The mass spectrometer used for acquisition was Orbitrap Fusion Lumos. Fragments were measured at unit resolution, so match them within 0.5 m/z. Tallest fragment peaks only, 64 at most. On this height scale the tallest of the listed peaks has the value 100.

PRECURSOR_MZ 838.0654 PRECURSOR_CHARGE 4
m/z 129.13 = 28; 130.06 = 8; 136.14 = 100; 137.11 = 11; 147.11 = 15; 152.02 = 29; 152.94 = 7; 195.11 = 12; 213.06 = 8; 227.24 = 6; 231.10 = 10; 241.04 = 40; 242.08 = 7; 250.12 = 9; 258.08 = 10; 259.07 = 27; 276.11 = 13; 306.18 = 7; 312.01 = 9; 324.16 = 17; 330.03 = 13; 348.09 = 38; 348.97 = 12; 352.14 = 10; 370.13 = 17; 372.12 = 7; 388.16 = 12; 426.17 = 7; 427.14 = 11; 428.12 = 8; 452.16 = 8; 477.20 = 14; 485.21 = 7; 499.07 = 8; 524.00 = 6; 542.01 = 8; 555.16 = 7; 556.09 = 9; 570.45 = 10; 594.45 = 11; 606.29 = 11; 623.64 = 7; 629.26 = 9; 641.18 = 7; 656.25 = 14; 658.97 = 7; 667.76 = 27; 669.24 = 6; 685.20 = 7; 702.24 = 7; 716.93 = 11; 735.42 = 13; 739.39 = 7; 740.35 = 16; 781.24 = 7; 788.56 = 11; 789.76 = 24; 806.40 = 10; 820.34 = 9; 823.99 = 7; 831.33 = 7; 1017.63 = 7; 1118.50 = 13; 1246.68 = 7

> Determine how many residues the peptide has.
29 residues.

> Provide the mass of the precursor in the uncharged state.
3348.232 Da, which is the difference m/z − 1.00728 multiplied by 4.

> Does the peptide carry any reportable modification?
Yes, report phosphorylation on S19.

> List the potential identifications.
EEEEEGQEEEEEEDEGVKS[Phospho]DQAEEGGSEK (almost certain)

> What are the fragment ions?
129.13 y1-H2O
147.11 y1
231.10 a2
241.04 b2-H2O
258.08 y2-H2O
259.07 b2
276.11 y2
352.14 b6++
370.13 b3-H2O
388.16 b3
477.20 y5
499.07 b4-H2O
606.29 y6
623.64 y12-H3PO4++
685.20 b6-H2O
735.42 y7
806.40 y8
823.99 y16-H3PO4++
831.33 b7
1017.63 y19-H3PO4++
1118.50 y11-H3PO4
1246.68 y12-H3PO4